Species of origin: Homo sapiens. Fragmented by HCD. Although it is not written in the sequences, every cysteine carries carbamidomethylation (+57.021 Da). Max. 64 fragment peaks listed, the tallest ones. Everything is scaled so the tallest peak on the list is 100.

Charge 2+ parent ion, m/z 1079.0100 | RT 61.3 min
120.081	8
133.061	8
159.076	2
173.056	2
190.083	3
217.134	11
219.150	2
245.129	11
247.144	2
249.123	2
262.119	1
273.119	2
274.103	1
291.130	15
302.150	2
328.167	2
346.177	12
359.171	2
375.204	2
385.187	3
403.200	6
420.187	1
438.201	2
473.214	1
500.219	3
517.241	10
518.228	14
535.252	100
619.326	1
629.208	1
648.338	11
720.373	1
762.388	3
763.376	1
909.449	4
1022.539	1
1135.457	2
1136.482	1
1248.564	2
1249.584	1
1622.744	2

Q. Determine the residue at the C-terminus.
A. It is asparagine (N).

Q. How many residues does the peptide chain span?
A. 19 amino acid residues.

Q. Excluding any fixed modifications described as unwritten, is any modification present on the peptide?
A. None.

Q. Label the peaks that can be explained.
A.
m/z 133.061: y1 +N
m/z 190.083: y2 +G
m/z 291.130: y3 +T
m/z 438.201: y4 +F
m/z 535.252: y5 +P
m/z 648.338: y6 +I
m/z 762.388: y7 +N
m/z 909.449: y8 +F
m/z 1022.539: y9 +L
m/z 247.144: b2 +FV
m/z 1248.564: b11
m/z 1622.744: b14 +FNI
m/z 173.056: y2-NH3
m/z 273.119: y3-H2O
m/z 274.103: y3-NH3
m/z 420.187: y4-H2O
m/z 517.241: y5-H2O
m/z 518.228: y5-NH3
m/z 219.150: a2
m/z 159.076: int. TG
m/z 217.134: int. PF-CO
m/z 245.129: int. PF
m/z 249.123: int. FT
m/z 262.119: int. FN
m/z 328.167: int. PFT-H2O
m/z 346.177: int. PFT
m/z 375.204: int. LFN
m/z 403.200: int. PFTG
m/z 120.081: imm. F

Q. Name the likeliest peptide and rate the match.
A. FVESDADEELLFNIPFTGN 0.99